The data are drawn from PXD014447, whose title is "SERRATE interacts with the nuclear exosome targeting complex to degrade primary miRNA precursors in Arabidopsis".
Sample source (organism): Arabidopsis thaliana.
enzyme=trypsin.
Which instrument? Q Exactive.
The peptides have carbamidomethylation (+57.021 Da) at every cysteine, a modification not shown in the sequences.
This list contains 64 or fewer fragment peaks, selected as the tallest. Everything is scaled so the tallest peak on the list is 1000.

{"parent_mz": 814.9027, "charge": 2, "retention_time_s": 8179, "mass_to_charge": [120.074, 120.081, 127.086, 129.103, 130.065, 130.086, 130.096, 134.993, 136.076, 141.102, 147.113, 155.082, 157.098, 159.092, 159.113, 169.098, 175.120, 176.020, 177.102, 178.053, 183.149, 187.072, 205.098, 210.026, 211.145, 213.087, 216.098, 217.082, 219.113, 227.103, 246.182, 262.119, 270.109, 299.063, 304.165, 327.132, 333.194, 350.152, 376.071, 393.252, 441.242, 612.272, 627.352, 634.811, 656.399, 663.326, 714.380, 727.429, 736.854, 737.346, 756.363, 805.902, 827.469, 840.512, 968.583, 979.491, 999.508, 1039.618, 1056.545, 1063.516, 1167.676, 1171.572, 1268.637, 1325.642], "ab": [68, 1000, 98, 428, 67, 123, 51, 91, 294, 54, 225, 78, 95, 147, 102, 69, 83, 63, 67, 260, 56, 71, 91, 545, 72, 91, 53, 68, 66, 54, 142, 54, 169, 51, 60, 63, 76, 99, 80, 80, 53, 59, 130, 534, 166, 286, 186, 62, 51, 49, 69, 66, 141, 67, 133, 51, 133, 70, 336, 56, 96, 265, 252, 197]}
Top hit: VGFGPDGGDLSSFFVK (prob. 99%)
Molecular formula: C76H109N17O23
Monoisotopic mass: 1627.7882 Da
Intensity explained: 62%
Observed mass: 1627.791 Da
Order not fixed by the main ion series: V1-G2, G8-D9, S12-F13
Peak annotations: 120.08 = imm F; 127.09 = internal GP-CO; 129.10 = a2; 130.09 = y1-NH3; 147.11 = y1; 155.08 = internal GP; 157.10 = b2; 177.10 = internal GF-CO; 205.10 = internal GF; 213.09 = internal PD; 246.18 = y2; 262.12 = internal GFG; 270.11 = internal GPD; 304.17 = b3; 327.13 = internal GPDG; 393.25 = y3; 612.27 = b7-H2O; 627.35 = y5; 634.81 = y12²⁺; 663.33 = y13²⁺; 714.38 = y6; 736.85 = y14²⁺; 756.36 = y15-H2O²⁺; 805.90 = precursor-H2O²⁺; 827.47 = y7; 999.51 = y9; 1056.55 = y10; 1171.57 = y11; 1268.64 = y12; 1325.64 = y13
Probable co-eluting peptide: FAMLGAAGAIAPEILGK, charge 2, m/z 815.46; its peaks: 219.11 = b2; 350.15 = b3; 656.40 = y6; 968.58 = y10; 1039.62 = y11; 1167.68 = y13